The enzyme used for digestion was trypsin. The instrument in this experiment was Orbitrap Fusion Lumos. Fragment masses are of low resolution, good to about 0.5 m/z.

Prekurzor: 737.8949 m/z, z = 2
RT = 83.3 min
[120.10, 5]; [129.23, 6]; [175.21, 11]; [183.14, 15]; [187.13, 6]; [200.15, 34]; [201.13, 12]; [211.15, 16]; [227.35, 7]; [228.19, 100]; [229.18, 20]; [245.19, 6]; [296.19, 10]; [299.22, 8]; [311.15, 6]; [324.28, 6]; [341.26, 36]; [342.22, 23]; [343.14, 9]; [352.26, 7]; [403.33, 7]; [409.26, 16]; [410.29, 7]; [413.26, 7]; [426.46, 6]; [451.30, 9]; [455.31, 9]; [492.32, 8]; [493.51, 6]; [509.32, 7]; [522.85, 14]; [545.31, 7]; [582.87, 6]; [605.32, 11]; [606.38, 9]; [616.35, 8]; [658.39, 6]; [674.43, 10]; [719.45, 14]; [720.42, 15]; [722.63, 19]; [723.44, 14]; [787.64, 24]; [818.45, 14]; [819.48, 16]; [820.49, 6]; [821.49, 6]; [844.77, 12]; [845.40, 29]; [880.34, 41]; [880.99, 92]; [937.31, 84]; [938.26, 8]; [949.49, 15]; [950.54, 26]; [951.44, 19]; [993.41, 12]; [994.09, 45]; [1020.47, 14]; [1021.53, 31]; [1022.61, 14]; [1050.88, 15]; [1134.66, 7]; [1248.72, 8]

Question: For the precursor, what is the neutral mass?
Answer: It comes to 1473.775 Da, via (m/z − 1.00728) × 2.

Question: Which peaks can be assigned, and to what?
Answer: 175.21 y1+, 409.26 y3+, 605.32 y5+, 719.45 y6+, 818.45 y7+, 949.49 y8+, 1020.47 y9+, 228.19 b2+, 342.22 b3+, 455.31 b4+, 245.19 y2-NH3+, 211.15 b2-NH3+, 324.28 b3-H2O+, 509.32 b5-NH3+, 950.54 b9-NH3+, 200.15 a2+, 120.10 F immonium, 951.44 b9-NH3+ iso1

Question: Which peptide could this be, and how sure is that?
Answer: NLNLAMVNPVFSR [confident]

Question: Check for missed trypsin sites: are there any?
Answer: Zero.

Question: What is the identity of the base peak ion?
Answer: The signal at m/z 228.19 is annotated b2+: the first 2 residues (NL), charge 1+.